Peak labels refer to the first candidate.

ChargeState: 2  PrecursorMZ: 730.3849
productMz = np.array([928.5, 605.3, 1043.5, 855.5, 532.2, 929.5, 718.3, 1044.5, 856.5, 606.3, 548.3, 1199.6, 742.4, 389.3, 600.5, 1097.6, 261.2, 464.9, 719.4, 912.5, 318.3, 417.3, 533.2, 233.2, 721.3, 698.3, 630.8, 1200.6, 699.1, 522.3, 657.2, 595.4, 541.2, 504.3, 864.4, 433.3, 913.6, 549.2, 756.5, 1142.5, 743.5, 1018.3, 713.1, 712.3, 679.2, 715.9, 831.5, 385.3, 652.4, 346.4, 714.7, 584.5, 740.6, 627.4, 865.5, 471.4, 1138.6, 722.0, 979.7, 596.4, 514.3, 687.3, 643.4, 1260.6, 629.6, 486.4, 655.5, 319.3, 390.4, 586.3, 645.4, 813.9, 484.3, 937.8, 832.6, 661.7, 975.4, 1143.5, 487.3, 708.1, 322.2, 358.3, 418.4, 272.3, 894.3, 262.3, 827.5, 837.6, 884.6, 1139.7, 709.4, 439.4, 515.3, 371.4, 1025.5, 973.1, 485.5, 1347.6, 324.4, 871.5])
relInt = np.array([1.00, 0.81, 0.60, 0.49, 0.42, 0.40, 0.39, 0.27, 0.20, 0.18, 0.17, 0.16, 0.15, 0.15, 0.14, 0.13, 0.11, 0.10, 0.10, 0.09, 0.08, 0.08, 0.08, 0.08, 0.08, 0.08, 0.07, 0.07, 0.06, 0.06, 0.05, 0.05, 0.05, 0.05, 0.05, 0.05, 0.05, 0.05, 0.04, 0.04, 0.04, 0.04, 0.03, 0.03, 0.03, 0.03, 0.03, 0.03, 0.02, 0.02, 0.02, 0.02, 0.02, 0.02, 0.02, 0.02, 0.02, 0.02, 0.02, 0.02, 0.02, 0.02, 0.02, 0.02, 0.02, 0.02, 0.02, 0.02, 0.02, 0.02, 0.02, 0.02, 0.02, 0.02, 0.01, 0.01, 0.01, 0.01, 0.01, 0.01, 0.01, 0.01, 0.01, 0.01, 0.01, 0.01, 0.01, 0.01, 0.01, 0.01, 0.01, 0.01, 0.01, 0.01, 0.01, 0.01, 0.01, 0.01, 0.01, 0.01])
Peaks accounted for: 548.3 -> y4 | 605.3 -> y5 | 718.3 -> y6 | 831.5 -> y7 | 928.5 -> y8 | 464.9 -> y8++ | 1043.5 -> y9 | 522.3 -> y9++ | 1142.5 -> y10 | 1199.6 -> y11 | 600.5 -> y11++ | 261.2 -> b2 | 318.3 -> b3 | 417.3 -> b4 | 532.2 -> b5 | 742.4 -> b7 | 855.5 -> b8 | 912.5 -> b9 | 433.3 -> y3-H2O | 233.2 -> a2 | 389.3 -> a4 | 504.3 -> a5 | 418.4 -> b4 13C | 533.2 -> b5 13C | 549.2 -> y4 13C | 606.3 -> y5 13C | 719.4 -> y6 13C | 743.5 -> b7 13C | 832.6 -> y7 13C | 856.5 -> b8 13C | 913.6 -> b9 13C | 929.5 -> y8 13C | 1044.5 -> y9 13C | 1143.5 -> y10 13C | 1200.6 -> y11 13C
Top candidate: FLGVDPILGPEM[Oxidation]R, confident, 99%
Elemental formula: C66H106N16O19S
Theoretical neutral mass: 1458.7541 Da
Matched intensity: 80%
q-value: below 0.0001

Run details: Organisms in this study: Bathymodiolus thermophilus and Bathymodiolus azoricus. Sample details: material: gill tissue. Protease: trypsin. Fragment m/z values are accurate only to about 0.5.